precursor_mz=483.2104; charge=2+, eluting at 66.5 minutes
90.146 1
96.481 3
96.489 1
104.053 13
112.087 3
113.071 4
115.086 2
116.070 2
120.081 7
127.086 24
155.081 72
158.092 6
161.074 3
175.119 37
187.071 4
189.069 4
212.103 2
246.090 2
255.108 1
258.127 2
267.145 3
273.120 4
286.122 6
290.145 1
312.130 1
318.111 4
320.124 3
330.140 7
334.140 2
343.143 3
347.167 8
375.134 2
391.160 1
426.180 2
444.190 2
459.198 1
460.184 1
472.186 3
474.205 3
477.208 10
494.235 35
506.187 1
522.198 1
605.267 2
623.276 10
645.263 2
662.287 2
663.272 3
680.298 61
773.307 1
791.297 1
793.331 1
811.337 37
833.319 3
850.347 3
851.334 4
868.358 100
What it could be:
* PGMGEFGDR - 0.99
Modifications: none
Monoisotopic mass: 964.4073 Da
Intensity explained: 94%
Bonds covered: 8 of 8
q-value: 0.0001
Measured neutral mass: 964.406 Da
Specificity: one end was not made by the enzyme
Stretches of unproven order: none
What each peak is: 104.053 Imm-M; 112.087 Imm-R-NH3; 120.081 Imm-F; 127.086 a_2; 155.081 b_2; 158.092 y_1-NH3; 161.074 int(GM-CO); 175.119 y_1; 187.071 int(GE); 189.069 int(GM); 246.090 int(GMG); 258.127 a_3; 273.120 y_2-NH3; 286.122 b_3; 290.145 y_2; 318.111 int(MGE); 320.124 int(FGD); 330.140 y_3-NH3; 334.140 int(GEF); 343.143 b_4; 347.167 y_3; 375.134 int(GMGE); 391.160 int(GEFG); 444.190 a_5; 472.186 b_5; 474.205 precursor-H2O²⁺; 477.208 y_4-NH3; 494.235 y_4; 605.267 y_5-H2O; 623.276 y_5; 662.287 y_6-H2O; 663.272 y_6-NH3; 680.298 y_6; 791.297 b_8; 793.331 y_7-H2O; 811.337 y_7; 850.347 y_8-H2O; 851.334 y_8-NH3; 868.358 y_8

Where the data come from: Sample from Arabidopsis thaliana. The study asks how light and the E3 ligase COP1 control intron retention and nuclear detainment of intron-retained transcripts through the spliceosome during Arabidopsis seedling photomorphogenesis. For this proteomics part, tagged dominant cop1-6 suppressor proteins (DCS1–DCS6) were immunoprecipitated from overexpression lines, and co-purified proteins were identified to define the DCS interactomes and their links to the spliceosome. Recorded for this sample: genotype: DCS3 overexpression (HA tag); treatment: immunoprecipitation bait DCS3 (HA tag). Digestion of the proteins employed trypsin. Instrument: Orbitrap Fusion (fragmentation by HCD).